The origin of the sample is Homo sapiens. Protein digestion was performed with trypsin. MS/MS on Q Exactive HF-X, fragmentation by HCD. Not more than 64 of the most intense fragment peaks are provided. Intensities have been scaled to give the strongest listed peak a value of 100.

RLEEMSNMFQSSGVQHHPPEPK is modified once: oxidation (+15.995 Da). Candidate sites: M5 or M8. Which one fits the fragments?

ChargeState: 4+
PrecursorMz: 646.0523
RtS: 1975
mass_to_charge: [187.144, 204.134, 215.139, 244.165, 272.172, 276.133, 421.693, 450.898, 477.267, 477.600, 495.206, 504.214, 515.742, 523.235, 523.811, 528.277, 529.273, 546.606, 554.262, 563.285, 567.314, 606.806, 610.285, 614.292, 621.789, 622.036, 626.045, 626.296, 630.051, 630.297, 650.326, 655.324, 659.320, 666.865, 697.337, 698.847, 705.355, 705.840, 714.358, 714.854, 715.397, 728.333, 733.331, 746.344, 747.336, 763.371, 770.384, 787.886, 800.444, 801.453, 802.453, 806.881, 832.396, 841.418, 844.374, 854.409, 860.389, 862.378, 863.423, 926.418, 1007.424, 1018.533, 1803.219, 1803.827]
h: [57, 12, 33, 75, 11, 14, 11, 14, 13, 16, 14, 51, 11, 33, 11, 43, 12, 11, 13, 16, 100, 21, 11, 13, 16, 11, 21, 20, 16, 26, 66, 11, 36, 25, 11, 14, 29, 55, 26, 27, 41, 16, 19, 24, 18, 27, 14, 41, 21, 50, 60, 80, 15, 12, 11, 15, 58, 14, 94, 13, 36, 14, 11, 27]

Localized to M8: RLEEMSNM[+15.9949]FQSSGVQHHPPEPK. M8 accounts for b5 at 659.320, b6 at 746.344 and b7 at 860.389, which M5 cannot do.

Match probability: 0.99
Matched peaks: 244.17 [y2]; 567.31 [y5]; 841.42 [y7]; 563.29 [y10 2+]; 606.81 [y11 2+]; 650.33 [y12 2+]; 714.36 [y13 2+]; 787.89 [y14 2+]; 728.33 [y19 3+]; 528.28 [b4]; 659.32 [b5]; 746.34 [b6]; 860.39 [b7]; 1007.42 [b8]; 504.21 [b8 2+]; 705.36 [y13-H2O 2+]; 705.84 [y13-NH3 2+]; 421.69 [b7-H2O 2+]; 495.21 [b8-H2O 2+]; 862.38 [b15-NH3 2+]; 832.40 [a7]; 630.05 [prec-CH4SO 4+]; 276.13 [int. FQ]; 630.30 [prec-CH4SO 4+ 13C]; 714.85 [y13 2+ 13C]